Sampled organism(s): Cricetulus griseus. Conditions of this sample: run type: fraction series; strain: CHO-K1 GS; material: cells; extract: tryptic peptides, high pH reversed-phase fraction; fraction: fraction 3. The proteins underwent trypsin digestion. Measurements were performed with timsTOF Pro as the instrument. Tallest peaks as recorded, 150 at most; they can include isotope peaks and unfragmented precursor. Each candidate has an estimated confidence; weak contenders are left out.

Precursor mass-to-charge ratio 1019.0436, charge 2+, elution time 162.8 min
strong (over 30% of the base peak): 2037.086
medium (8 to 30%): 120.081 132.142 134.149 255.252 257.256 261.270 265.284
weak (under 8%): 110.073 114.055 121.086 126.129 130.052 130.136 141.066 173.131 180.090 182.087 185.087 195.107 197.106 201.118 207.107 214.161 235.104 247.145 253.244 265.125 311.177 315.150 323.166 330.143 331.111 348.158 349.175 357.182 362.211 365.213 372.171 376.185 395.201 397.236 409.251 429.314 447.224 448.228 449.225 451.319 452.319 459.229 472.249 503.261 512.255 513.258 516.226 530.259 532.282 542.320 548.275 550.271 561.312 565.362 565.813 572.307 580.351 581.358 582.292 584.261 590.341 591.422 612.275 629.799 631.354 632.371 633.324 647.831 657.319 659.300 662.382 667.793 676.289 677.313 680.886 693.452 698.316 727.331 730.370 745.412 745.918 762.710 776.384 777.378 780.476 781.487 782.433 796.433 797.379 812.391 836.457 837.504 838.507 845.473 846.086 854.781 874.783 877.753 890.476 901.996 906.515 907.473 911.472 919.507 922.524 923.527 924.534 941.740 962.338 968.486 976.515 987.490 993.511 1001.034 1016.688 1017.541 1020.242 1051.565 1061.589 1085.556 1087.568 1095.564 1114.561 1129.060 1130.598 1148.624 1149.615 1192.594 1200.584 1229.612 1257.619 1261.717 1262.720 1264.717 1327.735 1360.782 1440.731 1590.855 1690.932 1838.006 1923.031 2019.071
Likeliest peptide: [Acetyl]-ASFVTEVLSHSGSLEK[TMTpro], very strong
Monoisotopic mass: 2036.0751 Da
Precursor mass error: -1.2 ppm
Cleavages seen: 13 of 15
Species: Cricetulus griseus
Residues the ladder does not order: S2-F3, L14-E15
Peak labels: 2037.09 prec, 120.08 immonium F, 134.15 tag reporter, 132.14 tag reporter, 130.14 tag reporter, 126.13 tag reporter, 1061.59 y7, 659.30 b6-H2O, 110.07 immonium H, 1148.62 y8, 776.38 b7, 924.53 y6, 1590.86 y12, 677.31 b6, 845.47 y13^2+, 530.26 b5-H2O, 447.22 b4, 745.41 y11^2+, 121.09 immonium F isotope, 548.28 b5, 114.06 b1, 680.89 y10^2+, 836.46 y13-H2O^2+, 451.32 y1, 631.35 y9^2+, 693.45 y3, 348.16 b3, 1261.72 y9, 780.48 y4, 837.50 y5, 745.92 y11^2+ isotope, 565.81 y8-H2O^2+, 448.23 b4 isotope, 838.51 y5 isotope, 1360.78 y10, 330.14 b3-H2O, 906.52 y6-H2O, 1262.72 y9 isotope, 452.32 y1 isotope, 1229.61 a12, 1257.62 b12, 1200.58 b11